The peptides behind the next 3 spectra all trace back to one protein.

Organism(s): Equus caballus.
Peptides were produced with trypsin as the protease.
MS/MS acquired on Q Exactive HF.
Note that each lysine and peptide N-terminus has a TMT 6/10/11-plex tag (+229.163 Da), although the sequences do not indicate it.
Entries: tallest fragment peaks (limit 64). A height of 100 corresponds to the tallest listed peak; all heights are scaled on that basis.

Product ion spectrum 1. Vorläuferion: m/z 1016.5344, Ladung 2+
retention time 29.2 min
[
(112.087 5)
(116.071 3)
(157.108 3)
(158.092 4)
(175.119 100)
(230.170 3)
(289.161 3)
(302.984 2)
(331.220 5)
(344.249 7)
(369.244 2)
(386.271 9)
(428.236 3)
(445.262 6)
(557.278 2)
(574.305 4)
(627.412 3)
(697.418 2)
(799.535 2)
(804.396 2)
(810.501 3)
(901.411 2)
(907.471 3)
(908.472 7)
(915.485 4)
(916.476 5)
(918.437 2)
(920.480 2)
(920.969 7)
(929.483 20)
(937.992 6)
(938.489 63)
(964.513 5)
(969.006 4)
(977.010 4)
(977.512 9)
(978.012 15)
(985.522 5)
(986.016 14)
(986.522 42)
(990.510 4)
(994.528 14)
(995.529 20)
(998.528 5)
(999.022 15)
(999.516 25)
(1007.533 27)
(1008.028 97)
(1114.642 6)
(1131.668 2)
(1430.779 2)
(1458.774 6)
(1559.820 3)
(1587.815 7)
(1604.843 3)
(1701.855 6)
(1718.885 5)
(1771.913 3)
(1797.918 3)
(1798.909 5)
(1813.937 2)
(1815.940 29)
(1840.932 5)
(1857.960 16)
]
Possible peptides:
1) RLQSIGTENTEENRR: almost certain
Assignments: 175.119: y(1), 1008.028: p-NH3^2, 1007.533: p-H2O^2, 929.483: b(14)^2, 1857.960: b(14), 386.271: b(1), 920.969: b(14)-NH3^2, 1587.815: b(12), 1701.855: b(13), 1458.774: b(11), 445.262: y(3), 1114.642: b(8), 1840.932: b(14)-NH3, 331.220: y(2), 112.087: immonium R-NH3, 574.305: y(4), 158.092: y(1)-NH3, 1559.820: a(12), 428.236: y(3)-NH3, 230.170: whole tag, 157.108: y(1)-H2O, 810.501: b(5)-NH3, 627.412: b(3), 918.437: y(7), 901.411: y(7)-NH3, 697.418: b(4)-NH3, 1430.779: a(11), 920.480: b(14)-H2O^2, 557.278: y(4)-NH3, 804.396: y(6)

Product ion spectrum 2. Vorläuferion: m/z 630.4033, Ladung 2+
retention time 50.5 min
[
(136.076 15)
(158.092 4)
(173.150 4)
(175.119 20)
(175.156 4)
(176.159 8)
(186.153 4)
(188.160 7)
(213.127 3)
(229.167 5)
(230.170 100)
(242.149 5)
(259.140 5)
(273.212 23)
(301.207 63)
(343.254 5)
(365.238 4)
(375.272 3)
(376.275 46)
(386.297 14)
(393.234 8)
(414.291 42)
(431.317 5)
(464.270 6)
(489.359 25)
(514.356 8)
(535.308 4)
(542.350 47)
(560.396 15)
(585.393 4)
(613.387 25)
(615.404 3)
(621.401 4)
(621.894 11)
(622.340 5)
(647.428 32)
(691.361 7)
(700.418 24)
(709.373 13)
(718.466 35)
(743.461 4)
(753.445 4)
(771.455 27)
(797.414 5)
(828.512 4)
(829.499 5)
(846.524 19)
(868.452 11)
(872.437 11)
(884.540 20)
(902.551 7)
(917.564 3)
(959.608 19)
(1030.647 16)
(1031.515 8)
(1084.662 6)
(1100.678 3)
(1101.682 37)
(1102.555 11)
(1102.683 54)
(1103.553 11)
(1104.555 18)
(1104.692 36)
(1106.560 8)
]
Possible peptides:
1) ALQASALK: almost certain
Assignments: 230.170: whole tag, 301.207: b(1), 542.350: b(3), 376.275: y(1), 414.291: b(2), 718.466: y(5), 647.428: y(4), 771.455: b(6), 489.359: y(2), 613.387: b(4), 700.418: b(5), 273.212: a(1), 884.540: b(7), 959.608: y(7), 846.524: y(6), 560.396: y(3), 386.297: a(2), 621.894: p-NH3^2, 514.356: a(3), 829.499: y(6)-NH3, 242.149: internal-LQ, 743.461: a(6), 753.445: b(6)-H2O, 621.401: p-H2O^2, 585.393: a(4), 828.512: y(6)-H2O

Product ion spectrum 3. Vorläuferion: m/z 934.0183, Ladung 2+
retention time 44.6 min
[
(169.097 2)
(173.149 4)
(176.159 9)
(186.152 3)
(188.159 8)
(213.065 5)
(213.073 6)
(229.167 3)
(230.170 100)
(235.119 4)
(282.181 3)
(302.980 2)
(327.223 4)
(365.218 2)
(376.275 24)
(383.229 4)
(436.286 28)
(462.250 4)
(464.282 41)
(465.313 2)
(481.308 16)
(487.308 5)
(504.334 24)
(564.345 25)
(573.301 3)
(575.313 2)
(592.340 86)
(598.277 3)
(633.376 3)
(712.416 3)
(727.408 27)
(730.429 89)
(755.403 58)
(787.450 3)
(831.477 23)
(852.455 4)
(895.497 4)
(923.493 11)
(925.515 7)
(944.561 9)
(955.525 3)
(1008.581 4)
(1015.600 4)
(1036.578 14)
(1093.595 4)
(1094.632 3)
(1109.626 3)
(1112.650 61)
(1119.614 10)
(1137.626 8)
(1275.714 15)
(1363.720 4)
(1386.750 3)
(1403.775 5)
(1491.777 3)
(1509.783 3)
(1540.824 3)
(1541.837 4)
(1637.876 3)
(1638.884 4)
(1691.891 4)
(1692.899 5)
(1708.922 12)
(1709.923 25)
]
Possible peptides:
1) PHQYPALTPEQK: almost certain
Assignments: 230.170: whole tag, 730.429: y(4), 592.340: b(3), 1112.650: y(8), 755.403: b(4), 464.282: b(2), 436.286: a(2), 727.408: a(4), 564.345: a(3), 504.334: y(2), 376.275: y(1), 831.477: y(5), 1275.714: y(9), 1036.578: b(7), 923.493: b(6), 1119.614: b(8)-H2O, 944.561: y(6), 1137.626: b(8), 925.515: p-NH3^2, 1403.775: y(10), 487.308: y(2)-NH3, 1015.600: y(7), 1008.581: a(7), 895.497: a(6), 1363.720: b(10), 1541.837: y(11) 13C, 462.250: b(6)^2, 327.223: b(1), 383.229: internal-PALT, 852.455: b(5), 1094.632: y(8)-H2O, 1386.750: y(10)-NH3, 1540.824: y(11), 633.376: y(3), 1109.626: a(8), 1491.777: b(11), 712.416: y(4)-H2O, 282.181: internal-PAL, 575.313: b(3)-NH3, 169.097: internal-PA

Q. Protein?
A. Fructose-bisphosphate aldolase (ALDOA, A0A3Q2L254).

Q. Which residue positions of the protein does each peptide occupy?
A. PHQYPALTPEQK (46-57), RLQSIGTENTEENRR (87-101), ALQASALK (349-356).

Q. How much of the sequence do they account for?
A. They cover 35 of 408 residues (9%).